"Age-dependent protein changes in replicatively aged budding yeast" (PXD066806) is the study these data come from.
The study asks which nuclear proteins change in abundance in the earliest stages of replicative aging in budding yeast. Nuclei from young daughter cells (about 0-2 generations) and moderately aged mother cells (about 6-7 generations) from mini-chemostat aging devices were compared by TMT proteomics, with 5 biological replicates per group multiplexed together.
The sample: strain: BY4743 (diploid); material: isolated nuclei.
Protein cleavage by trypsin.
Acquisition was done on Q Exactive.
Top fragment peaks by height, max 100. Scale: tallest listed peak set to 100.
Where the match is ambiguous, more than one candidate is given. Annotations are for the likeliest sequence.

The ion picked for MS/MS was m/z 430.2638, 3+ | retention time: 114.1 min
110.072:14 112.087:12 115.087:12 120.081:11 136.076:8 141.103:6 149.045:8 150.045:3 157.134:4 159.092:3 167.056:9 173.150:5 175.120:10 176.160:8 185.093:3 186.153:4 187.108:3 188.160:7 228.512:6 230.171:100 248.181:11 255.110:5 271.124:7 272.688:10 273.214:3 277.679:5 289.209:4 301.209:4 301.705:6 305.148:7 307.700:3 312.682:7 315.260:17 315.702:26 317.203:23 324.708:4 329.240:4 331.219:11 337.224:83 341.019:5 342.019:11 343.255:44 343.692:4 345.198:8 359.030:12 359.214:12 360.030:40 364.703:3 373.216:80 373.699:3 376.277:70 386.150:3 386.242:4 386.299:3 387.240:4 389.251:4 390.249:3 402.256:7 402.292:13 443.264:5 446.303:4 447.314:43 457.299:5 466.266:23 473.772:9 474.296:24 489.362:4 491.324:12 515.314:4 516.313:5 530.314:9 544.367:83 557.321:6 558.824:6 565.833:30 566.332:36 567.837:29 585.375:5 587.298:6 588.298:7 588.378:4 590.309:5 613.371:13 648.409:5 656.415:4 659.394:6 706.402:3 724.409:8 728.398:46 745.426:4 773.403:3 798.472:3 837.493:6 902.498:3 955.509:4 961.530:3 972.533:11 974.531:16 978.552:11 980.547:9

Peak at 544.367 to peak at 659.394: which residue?
Taking the difference yields 115.027, in agreement with aspartate (D), residue mass 115.027.

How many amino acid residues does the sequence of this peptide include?
Residue count: 7.

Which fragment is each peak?
m/z 376.277: y1 +K(tmt)
m/z 447.314: y2 +A
m/z 544.367: y3 +P
m/z 272.688: y3(2+)
m/z 659.394: y4 +D
m/z 473.772: y6(2+) +MR
m/z 343.255: b1 +(tmt)-I
m/z 474.296: b2 +M
m/z 315.702: b3(2+) +R
m/z 745.426: b4 +D
m/z 373.216: b4(2+)
m/z 798.472: y5-NH3
m/z 613.371: b3-NH3
m/z 728.398: b4-NH3
m/z 364.703: b4-NH3(2+)
m/z 315.260: a1
m/z 446.303: a2
m/z 112.087: immonium R-NH3
m/z 230.171: cleaved tag

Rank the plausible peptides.
1) (tmt)-IMRDPAK(tmt) - 99%